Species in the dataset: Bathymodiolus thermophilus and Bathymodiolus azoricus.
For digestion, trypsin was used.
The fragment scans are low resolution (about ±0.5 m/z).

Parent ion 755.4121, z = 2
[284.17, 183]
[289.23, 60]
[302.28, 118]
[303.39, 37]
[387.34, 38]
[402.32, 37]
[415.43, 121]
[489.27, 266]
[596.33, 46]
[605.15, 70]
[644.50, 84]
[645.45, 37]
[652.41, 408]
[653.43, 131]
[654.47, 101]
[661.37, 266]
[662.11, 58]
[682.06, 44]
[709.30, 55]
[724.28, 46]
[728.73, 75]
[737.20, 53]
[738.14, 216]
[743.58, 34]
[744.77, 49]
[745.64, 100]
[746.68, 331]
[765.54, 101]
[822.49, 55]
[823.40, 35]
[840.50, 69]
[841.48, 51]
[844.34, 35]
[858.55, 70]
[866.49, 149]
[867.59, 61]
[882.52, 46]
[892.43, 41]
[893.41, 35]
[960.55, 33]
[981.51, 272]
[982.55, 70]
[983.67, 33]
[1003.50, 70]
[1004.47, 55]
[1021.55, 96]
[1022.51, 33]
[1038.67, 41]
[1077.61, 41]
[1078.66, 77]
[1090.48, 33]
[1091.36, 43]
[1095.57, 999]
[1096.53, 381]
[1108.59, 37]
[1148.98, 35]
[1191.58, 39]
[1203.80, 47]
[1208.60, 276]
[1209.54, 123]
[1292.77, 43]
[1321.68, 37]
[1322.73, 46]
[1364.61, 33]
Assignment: STLINDTLYSLAAK
Certainty: 0.99
Modified residues: none
Chemical formula: C67H112N16O23
Intensity explained: 78%
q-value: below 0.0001
Neutral mass: 1508.810 Da
Residues whose order the peaks leave open: S1-T2, A13-K14
Peak identities:
284.17 b3-H2O
289.23 y3
302.28 b3
387.34 a4
402.32 y4
415.43 b4
489.27 y5
644.50 b6
645.45 b6 isotope
652.41 y6
653.43 y6 isotope
661.37 y12++
745.64 b7
746.68 precursor-H2O++
765.54 y7
840.50 b8-H2O
858.55 b8
866.49 y8
867.59 y8 isotope
981.51 y9
982.55 y9 isotope
1003.50 b9-H2O
1021.55 b9
1022.51 b9 isotope
1077.61 y10-H2O
1078.66 y10-NH3
1090.48 b10-H2O
1095.57 y10
1096.53 y10 isotope
1108.59 b10
1191.58 y11-NH3
1203.80 b11-H2O
1208.60 y11
1209.54 y11 isotope
1292.77 b12
1321.68 y12